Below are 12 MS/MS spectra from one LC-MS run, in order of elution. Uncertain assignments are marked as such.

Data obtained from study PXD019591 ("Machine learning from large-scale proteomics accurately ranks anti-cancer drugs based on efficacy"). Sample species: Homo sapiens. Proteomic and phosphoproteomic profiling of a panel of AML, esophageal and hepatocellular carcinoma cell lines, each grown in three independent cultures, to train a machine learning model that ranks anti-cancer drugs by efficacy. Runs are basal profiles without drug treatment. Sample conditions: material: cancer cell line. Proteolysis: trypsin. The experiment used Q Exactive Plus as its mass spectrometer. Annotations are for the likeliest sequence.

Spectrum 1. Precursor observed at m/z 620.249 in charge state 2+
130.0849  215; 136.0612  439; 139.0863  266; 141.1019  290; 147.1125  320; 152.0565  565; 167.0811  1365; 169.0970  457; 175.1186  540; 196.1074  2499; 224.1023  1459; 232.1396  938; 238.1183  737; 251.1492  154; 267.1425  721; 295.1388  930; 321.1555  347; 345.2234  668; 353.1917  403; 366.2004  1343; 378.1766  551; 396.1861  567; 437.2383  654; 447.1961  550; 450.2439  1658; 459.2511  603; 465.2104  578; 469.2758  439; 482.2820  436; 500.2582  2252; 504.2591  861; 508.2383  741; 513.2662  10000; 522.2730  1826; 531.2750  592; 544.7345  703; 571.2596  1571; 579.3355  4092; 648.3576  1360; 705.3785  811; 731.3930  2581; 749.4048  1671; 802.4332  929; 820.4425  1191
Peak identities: 175.1186 [y1], 232.1396 [y2], 345.2234 [y3], 482.2820 [y4], 579.3355 [y5], 508.2383 [y9++], 648.3576 [y6-H3PO4], 749.4048 [y7-H3PO4], 820.4425 [y8-H3PO4], 459.2511 [y9-H3PO4++], 224.1023 [b3-H3PO4], 295.1388 [b4-H3PO4], 396.1861 [b5-H3PO4], 571.2596 [p-H3PO4++]
Candidates: {"GS(+79.97)PATS(+79.97)PHLGR": "99%"}
Theoretical neutral mass: 1238.4846 Da | Cleavages seen: 6 of 10 | Protein's organism: Homo sapiens | Measured neutral mass: 1238.483 Da

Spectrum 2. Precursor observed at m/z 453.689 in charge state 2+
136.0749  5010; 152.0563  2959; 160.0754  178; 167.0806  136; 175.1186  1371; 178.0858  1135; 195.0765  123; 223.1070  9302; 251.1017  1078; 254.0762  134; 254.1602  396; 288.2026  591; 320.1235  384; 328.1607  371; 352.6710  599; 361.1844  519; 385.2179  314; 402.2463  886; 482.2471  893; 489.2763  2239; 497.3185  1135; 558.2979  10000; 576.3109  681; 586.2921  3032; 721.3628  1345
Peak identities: 175.1186 [y1], 288.2026 [y2], 402.2463 [y3], 489.2763 [y4], 251.1017 [b2], 385.2179 [y3-NH3], 558.2979 [y5-H3PO4], 721.3628 [y6-H3PO4], 361.1844 [y6-H3PO4++], 320.1235 [b3-H3PO4], 223.1070 [a2], 136.0749 [immonium Y]
Candidates: {"SYS(+79.97)SNLR": "98%"}
Theoretical neutral mass: 905.3644 Da | Cleavages seen: 5 of 6 | Protein's organism: Homo sapiens | Measured neutral mass: 905.363 Da

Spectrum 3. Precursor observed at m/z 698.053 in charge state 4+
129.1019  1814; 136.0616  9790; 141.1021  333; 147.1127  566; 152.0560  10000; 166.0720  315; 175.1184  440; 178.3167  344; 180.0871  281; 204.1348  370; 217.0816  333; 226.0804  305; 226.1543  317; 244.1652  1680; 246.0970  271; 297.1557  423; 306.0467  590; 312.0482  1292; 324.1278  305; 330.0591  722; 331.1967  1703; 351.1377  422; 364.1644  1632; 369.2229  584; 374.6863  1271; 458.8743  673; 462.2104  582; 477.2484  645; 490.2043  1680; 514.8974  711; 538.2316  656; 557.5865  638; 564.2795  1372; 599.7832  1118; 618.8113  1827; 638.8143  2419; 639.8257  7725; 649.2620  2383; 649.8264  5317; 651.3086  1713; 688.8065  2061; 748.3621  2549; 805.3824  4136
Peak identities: 147.1127 [y1], 204.1348 [y2], 364.1644 [y3], 477.2484 [y4], 564.2795 [y5], 651.3086 [y6], 748.3621 [y7], 374.6863 [y7++], 805.3824 [y8], 129.1019 [y1-H2O], 351.1377 [b4-H3PO4]
Candidates: {"GSHS(+79.97)PQRPQLHS(+79.97)PAQSEGPSSLC(+57.02)GK": "60%", "GS(+79.97)HSPQRPQLHS(+79.97)PAQSEGPSSLC(+57.02)GK": "20%", "GSHS(+79.97)PQRPQLHSPAQS(+79.97)EGPSSLC(+57.02)GK": "5%"}
Protein's organism: Homo sapiens | Measured neutral mass: 2788.183 Da

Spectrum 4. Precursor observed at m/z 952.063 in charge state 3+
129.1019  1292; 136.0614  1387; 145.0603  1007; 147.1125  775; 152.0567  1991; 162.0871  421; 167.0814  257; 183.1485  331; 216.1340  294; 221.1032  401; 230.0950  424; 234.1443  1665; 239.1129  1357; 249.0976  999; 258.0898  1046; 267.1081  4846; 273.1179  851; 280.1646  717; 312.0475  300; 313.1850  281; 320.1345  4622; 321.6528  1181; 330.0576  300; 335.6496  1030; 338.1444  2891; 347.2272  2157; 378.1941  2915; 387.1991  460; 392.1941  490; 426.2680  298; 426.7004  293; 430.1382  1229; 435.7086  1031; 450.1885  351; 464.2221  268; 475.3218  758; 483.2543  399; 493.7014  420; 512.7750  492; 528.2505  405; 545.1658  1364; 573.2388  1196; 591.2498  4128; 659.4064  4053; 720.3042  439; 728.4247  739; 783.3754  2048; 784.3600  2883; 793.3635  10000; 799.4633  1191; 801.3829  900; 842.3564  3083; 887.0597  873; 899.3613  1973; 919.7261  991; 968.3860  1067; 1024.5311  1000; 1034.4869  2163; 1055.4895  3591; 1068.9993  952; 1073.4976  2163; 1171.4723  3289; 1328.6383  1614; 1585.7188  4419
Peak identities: 147.1125 [y1], 234.1443 [y2], 347.2272 [y3], 475.3218 [y4], 659.4064 [y6], 842.3564 [y15++], 267.1081 [b2], 338.1444 [b3], 899.3613 [b8], 450.1885 [b8++], 493.7014 [b9++], 1171.4723 [b11], 129.1019 [y1-H2O], 216.1340 [y2-H2O], 728.4247 [y7-H3PO4], 799.4633 [y8-H3PO4], 1328.6383 [y13-H3PO4], 1585.7188 [y15-H3PO4], 793.3635 [y15-H3PO4++], 1034.4869 [y20-H3PO4++], 249.0976 [b2-H2O], 320.1345 [b3-H2O], 591.2498 [b6-H3PO4], 801.3829 [b8-H3PO4], 968.3860 [b9-H2O], 1073.4976 [b11-H3PO4], 239.1129 [a2], 145.0603 [internal-SG], 230.0950 [internal-PC(+57.02)-CO], 258.0898 [internal-PC(+57.02)], 273.1179 [internal-SGQ], 313.1850 [internal-PSK], 426.2680 [internal-PSKL], 430.1382 [internal-PC(+57.02)GD], 483.2543 [internal-PISGQ], 545.1658 [internal-PC(+57.02)GDD]
Candidates: {"HEAPSS(+79.97)PISGQPC(+57.02)GDDQNAS(+79.97)PSKLSK": "75%", "HEAPS(+79.97)SPISGQPC(+57.02)GDDQNAS(+79.97)PSKLSK": "25%"}
Protein's organism: Homo sapiens | Measured neutral mass: 2853.167 Da

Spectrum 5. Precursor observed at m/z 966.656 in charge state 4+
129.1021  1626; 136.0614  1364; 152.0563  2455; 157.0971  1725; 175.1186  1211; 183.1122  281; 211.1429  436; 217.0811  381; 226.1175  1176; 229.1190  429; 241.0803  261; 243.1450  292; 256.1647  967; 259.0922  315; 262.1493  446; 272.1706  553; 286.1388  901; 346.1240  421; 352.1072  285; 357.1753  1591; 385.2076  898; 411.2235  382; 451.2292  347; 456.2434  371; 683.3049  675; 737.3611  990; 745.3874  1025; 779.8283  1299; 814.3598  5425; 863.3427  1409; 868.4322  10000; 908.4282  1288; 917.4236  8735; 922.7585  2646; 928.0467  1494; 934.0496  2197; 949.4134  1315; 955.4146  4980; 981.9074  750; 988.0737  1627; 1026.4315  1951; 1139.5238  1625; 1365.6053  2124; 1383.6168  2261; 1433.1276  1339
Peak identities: 175.1186 [y1], 451.2292 [y3], 226.1175 [y3++], 737.3611 [y6], 863.3427 [y14++], 988.0737 [y26+++], 157.0971 [b2], 256.1647 [b3], 385.2076 [b4], 456.2434 [b5], 814.3598 [y14-H3PO4++], 981.9074 [y17-H3PO4++], 129.1021 [a2], 286.1388 [internal-GVE], 346.1240 [internal-SEE], 357.1753 [internal-GVEA]
Candidates: {"VGVEASEETPQTSSSSARPGT(+79.97)PSDHQS(+79.97)QEASQFER": "15%", "VGVEASEET(+79.97)PQTSSSSARPGTPSDHQS(+79.97)QEASQFER": "15%", "VGVEASEETPQTSSSSARPGT(+79.97)PS(+79.97)DHQSQEASQFER": "10%", "VGVEAS(+79.97)EETPQTSSSSARPGTPSDHQS(+79.97)QEASQFER": "5%"}
Measured neutral mass: 3862.595 Da

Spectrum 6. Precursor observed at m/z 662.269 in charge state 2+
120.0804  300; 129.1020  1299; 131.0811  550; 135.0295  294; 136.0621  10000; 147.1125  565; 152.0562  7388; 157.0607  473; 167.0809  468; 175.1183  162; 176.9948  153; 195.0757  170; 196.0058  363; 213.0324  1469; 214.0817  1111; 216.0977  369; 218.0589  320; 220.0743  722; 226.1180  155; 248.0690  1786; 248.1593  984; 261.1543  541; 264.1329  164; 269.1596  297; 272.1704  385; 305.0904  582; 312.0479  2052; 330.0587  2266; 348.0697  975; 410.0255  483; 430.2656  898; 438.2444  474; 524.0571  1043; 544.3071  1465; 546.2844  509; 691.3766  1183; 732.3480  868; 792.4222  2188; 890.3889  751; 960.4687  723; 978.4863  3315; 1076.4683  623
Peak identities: 147.1125 [y1], 248.1593 [y2], 1076.4683 [y9], 248.0690 [b2], 305.0904 [b3], 129.1020 [y1-H2O], 430.2656 [y4-H3PO4], 544.3071 [y5-H3PO4], 691.3766 [y6-H3PO4], 792.4222 [y7-H3PO4], 978.4863 [y9-H3PO4], 220.0743 [a2], 120.0804 [immonium F]
Candidates: {"SC(+57.02)GETFNS(+79.97)ITK": "98%"}
Theoretical neutral mass: 1322.5214 Da | Cleavages seen: 4 of 10 | Protein's organism: Homo sapiens | Measured neutral mass: 1322.523 Da

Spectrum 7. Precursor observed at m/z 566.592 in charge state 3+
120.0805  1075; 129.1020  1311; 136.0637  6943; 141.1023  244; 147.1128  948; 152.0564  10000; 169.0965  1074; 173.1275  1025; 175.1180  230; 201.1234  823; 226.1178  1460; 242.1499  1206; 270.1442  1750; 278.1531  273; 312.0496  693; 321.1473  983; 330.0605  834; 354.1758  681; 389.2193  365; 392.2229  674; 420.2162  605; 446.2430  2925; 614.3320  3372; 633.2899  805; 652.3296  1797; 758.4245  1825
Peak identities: 147.1128 [y1], 278.1531 [y2], 446.2430 [y4], 614.3320 [y6], 201.1234 [b2], 129.1020 [y1-H2O], 270.1442 [b3-H3PO4], 633.2899 [b6-H3PO4], 173.1275 [a2], 354.1758 [internal-PQQ], 120.0805 [immonium F]
Candidates: {"SLS(+79.97)FSEPQQPAPAMK": "50%", "SLSFS(+79.97)EPQQPAPAMK": "40%", "S(+79.97)LSFSEPQQPAPAMK": "5%"}
Protein's organism: Homo sapiens | Measured neutral mass: 1696.754 Da

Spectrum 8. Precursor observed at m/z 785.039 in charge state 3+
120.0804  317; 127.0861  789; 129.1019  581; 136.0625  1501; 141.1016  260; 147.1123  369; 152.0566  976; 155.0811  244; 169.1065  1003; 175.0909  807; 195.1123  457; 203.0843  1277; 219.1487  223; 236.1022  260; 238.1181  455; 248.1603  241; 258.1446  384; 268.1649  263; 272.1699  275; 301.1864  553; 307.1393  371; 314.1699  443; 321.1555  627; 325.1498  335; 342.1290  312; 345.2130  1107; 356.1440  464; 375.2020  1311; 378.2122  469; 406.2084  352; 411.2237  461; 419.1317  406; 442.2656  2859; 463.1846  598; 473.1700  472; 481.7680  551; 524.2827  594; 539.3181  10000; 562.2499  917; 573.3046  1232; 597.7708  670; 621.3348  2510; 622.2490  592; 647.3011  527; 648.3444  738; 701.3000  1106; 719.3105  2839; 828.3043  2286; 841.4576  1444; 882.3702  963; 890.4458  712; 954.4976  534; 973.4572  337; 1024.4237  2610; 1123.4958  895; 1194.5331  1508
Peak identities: 147.1123 [y1], 248.1603 [y2], 345.2130 [y3], 442.2656 [y4], 539.3181 [y5], 473.1700 [b4], 828.3043 [b7], 1024.4237 [b9], 1123.4958 [b10], 1194.5331 [b11], 129.1019 [y1-H2O], 481.7680 [y10-H3PO4++], 195.1123 [internal-PP], 258.1446 [internal-AVS], 268.1649 [internal-PAV], 342.1290 [internal-PDE], 356.1440 [internal-EPE]
Candidates: {"MPDEPEEPVVAVSS(+79.97)PAVPPPTK": "90%", "MPDEPEEPVVAVS(+79.97)SPAVPPPTK": "5%"}
Theoretical neutral mass: 2352.0960 Da | Cleavages seen: 10 of 21 | Protein's organism: Homo sapiens | Measured neutral mass: 2352.095 Da

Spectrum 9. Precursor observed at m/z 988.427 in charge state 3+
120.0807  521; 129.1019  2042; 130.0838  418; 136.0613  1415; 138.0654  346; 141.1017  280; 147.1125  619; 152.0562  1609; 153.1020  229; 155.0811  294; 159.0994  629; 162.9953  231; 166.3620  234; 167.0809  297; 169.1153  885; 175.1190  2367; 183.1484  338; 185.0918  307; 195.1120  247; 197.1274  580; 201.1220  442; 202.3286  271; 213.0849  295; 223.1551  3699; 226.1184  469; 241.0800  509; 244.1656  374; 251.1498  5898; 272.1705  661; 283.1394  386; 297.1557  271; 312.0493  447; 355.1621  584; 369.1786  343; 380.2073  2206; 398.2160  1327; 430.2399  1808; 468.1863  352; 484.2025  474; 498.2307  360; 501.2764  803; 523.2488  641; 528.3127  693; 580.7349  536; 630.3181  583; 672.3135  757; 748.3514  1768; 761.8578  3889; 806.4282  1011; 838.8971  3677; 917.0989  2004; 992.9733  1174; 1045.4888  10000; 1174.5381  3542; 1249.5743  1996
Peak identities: 175.1190 [y1], 748.3514 [y8], 1045.4888 [y11], 523.2488 [y11++], 1174.5381 [y12], 251.1498 [b2], 398.2160 [b3], 380.2073 [b3-H2O], 223.1551 [a2], 201.1220 [internal-LS], 355.1621 [internal-PAEG], 120.0807 [immonium F]
Candidates: {"HLFSS(+79.97)TENLAAGS(+79.97)WKEPAEGGGLSSDR": "20%", "HLFS(+79.97)STENLAAGS(+79.97)WKEPAEGGGLSSDR": "15%", "HLFSST(+79.97)ENLAAGS(+79.97)WKEPAEGGGLSSDR": "15%"}
Measured neutral mass: 2962.259 Da

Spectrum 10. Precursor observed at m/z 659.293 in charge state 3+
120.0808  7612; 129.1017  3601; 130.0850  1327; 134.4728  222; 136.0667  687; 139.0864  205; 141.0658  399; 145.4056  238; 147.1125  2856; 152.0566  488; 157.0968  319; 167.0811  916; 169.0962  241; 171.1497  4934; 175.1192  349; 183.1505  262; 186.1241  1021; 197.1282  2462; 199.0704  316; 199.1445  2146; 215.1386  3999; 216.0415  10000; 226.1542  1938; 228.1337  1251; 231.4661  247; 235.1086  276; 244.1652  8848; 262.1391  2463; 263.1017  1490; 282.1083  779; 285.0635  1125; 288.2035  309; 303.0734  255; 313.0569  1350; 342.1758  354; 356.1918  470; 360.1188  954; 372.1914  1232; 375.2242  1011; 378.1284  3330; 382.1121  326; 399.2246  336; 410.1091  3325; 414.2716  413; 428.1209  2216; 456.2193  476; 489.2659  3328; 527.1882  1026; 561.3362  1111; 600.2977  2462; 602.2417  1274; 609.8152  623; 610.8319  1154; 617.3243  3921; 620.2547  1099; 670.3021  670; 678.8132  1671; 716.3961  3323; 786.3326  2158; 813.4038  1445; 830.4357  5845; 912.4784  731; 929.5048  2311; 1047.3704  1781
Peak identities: 147.1125 [y1], 262.1391 [y2], 375.2242 [y3], 489.2659 [y4], 617.3243 [y5], 716.3961 [y6], 830.4357 [y7], 929.5048 [y8], 678.8132 [y11++], 620.2547 [b5], 1047.3704 [b8], 129.1017 [y1-H2O], 130.0850 [y1-NH3], 600.2977 [y5-NH3], 813.4038 [y7-NH3], 912.4784 [y8-NH3], 670.3021 [y11-NH3++], 372.1914 [b3-H2O], 602.2417 [b5-H2O], 786.3326 [b7-H2O], 215.1386 [a2], 228.1337 [internal-VQ], 235.1086 [internal-FD-CO], 263.1017 [internal-FD], 342.1758 [internal-NVQ], 356.1918 [internal-QNL], 378.1284 [internal-FDD], 410.1091 [internal-PSY(+79.97)-H2O], 428.1209 [internal-PSY(+79.97)], 456.2193 [internal-NVQN], 527.1882 [internal-PSY(+79.97)V], 120.0808 [immonium F], 216.0415 [immonium Y(ph)]
Candidates: {"ELFDDPSY(+79.97)VNVQNLDK": "80%", "ELFDDPS(+79.97)YVNVQNLDK": "20%"}
Protein's organism: Homo sapiens | Measured neutral mass: 1974.857 Da

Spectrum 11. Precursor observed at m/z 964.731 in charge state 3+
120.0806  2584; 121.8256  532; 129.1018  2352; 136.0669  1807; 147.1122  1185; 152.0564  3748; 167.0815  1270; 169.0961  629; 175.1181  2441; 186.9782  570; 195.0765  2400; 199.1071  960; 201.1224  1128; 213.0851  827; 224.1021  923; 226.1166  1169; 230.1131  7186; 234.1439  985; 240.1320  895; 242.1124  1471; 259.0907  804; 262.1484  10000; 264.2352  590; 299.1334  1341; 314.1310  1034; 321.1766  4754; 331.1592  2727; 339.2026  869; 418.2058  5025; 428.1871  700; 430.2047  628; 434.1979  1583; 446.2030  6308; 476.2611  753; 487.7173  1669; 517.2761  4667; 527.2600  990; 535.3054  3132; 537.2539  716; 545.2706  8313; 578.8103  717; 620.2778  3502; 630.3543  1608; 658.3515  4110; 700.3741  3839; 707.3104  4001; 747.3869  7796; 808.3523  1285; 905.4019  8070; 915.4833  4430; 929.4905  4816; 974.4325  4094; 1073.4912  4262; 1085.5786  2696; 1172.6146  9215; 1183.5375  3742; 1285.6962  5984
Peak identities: 175.1181 [y1], 262.1484 [y2], 434.1979 [y4], 620.2778 [y5], 707.3104 [y6], 808.3523 [y7], 905.4019 [y8], 230.1131 [b2], 331.1592 [b3], 974.4325 [y9-H3PO4], 487.7173 [y9-H3PO4++], 1073.4912 [y10-H3PO4], 537.2539 [y10-H3PO4++], 213.0851 [b2-NH3], 314.1310 [b3-NH3], 339.2026 [internal-PQL], 476.2611 [internal-PQLH], 120.0806 [immonium F]
Candidates: {"TQTPQLHFLDT(+79.97)DDEVS(+79.97)PTSWGDSR": "75%", "TQT(+79.97)PQLHFLDTDDEVS(+79.97)PTSWGDSR": "15%"}
Protein's organism: Homo sapiens | Measured neutral mass: 2891.171 Da

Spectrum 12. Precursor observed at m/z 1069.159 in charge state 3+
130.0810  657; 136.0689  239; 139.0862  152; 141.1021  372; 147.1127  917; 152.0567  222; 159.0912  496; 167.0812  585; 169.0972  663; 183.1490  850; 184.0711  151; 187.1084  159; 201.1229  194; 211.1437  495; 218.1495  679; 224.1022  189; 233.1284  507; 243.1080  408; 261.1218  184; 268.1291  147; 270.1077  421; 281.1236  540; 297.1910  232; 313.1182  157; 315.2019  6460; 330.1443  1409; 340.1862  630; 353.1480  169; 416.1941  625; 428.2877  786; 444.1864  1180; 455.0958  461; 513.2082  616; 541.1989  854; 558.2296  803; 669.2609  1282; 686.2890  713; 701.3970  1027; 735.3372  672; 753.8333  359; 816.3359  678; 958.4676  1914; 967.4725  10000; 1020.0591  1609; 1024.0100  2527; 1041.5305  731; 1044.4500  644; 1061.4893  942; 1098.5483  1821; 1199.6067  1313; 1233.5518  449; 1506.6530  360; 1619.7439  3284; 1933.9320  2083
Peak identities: 147.1127 [y1], 218.1495 [y2], 315.2019 [y3], 428.2877 [y4], 701.3970 [y6], 1041.5305 [y10], 1098.5483 [y11], 1199.6067 [y12], 1933.9320 [y20], 967.4725 [y20++], 1024.0100 [y21++], 201.1229 [y2-NH3], 297.1910 [y3-H2O], 958.4676 [y20-H2O++], 184.0711 [b3-H3PO4], 281.1236 [b4-H3PO4], 444.1864 [b5-H3PO4], 558.2296 [b6-H3PO4], 686.2890 [b7-H3PO4], 141.1021 [internal-PA-CO], 169.0972 [internal-PA], 183.1490 [internal-IP-CO], 211.1437 [internal-IP], 233.1284 [internal-PY-CO], 243.1080 [internal-NQ], 261.1218 [internal-PY], 270.1077 [internal-PGD], 159.0912 [immonium W]
Candidates: {"GGS(+79.97)PYNQFDIIPGDTLGGHTGPAGDSWLPAK": "99%"}
Theoretical neutral mass: 3204.4554 Da | Cleavages seen: 10 of 30 | Protein's organism: Homo sapiens | Measured neutral mass: 3204.455 Da